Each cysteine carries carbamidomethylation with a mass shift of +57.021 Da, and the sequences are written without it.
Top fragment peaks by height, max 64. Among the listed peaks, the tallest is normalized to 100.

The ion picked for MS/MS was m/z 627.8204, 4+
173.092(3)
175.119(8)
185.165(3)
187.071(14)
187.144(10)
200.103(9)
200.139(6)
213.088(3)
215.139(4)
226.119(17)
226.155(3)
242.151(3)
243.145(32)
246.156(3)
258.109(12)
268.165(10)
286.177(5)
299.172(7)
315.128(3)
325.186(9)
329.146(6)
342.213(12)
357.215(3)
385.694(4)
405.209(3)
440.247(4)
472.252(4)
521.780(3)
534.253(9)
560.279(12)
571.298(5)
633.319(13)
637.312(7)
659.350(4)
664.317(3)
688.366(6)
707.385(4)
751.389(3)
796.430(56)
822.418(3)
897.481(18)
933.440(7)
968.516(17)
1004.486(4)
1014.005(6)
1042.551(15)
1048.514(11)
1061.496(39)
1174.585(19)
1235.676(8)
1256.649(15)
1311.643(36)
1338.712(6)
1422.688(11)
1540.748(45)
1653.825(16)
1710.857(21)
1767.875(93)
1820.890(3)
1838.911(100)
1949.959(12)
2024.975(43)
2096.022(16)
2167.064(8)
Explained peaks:
y1+ +R	175.119
y3+ +TE	405.209
y4+ +E	534.253
y5+ +V	633.319
y6++ +H	385.694
y7+ +Y	933.440
y8+ +A	1004.486
y9+ +G	1061.496
y10+ +I	1174.585
y11+ +H	1311.643
y13+ +TQ	1540.748
y14+ +I	1653.825
y15+ +G	1710.857
y16+ +G	1767.875
y17+ +A	1838.911
y19+ +GE	2024.975
y20+ +A	2096.022
y20++	1048.514
y21+ +A	2167.064
b2+ +AK(+43.01)	243.145
b3+ +V	342.213
b11+	968.516
y12-NH3+	1422.688
y17-H2O+	1820.890
y18-H2O+	1949.959
b2-NH3+	226.119
b3-NH3+	325.186
GE internal	187.071
IT-CO internal	187.144
AAG internal	200.103
IT internal	215.139
VAA internal	242.151
AGE internal	258.109
VAAG internal	299.172
GEAG internal	315.128
AAGE internal	329.146
Proposed peptide: AK(+43.01)VAAGEAGGITQHIGAYHVETER, very likely
Mods: carbamylation on K2
Molecular formula: C107H170N34O36
Precursor mass error: +0.3 ppm
Backbone bonds with an ion: 19 of 23
Species: Pseudomonas aeruginosa
Measured neutral mass: 2507.252 Da

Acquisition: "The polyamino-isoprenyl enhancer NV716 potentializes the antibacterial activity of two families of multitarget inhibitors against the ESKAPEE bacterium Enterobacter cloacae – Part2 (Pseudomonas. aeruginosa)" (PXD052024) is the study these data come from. In terms of species, the sample is from Pseudomonas aeruginosa BWHPSA046. Experimental condition: strain: PAO1; material: total cell lysate; extract: streptavidin enrichment of desthiobiotin-clicked proteins. Digestion protease: trypsin. Spectra from Q Exactive Plus. The software merged each recognised isotope cluster into one peak at charge 1.